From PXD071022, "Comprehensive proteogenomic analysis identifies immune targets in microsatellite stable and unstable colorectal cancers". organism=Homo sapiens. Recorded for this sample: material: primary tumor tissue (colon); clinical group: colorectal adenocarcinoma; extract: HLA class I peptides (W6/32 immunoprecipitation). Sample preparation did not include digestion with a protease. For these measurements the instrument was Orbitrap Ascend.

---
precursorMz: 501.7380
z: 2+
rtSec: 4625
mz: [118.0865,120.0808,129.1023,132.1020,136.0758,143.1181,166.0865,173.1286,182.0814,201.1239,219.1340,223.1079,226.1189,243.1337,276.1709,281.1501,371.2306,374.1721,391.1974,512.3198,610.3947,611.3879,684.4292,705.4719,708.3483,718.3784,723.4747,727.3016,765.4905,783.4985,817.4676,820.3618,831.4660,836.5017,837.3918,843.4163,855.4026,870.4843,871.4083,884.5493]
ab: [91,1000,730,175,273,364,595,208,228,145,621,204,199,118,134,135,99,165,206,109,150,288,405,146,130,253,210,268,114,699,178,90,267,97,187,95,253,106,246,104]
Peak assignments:
  120.0808 immonium F
  166.0865 y1
  223.1079 y2
  276.1709 b2
  727.3016 y7
  820.3618 b8-NH3
  837.3918 b8
  855.4026 y8
Rank 1: FKFGDQGGF [0.99]
Modified residues: none
Formula: C48H63N11O13
Error: +0.8 ppm
Backbone bonds with an ion: 4 of 8
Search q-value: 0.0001
Protein match: Nuclear pore complex protein Nup153 (NUP153, P49790)
Position in protein: 924-932
Species: Homo sapiens
Precursor neutral mass: 1001.461 Da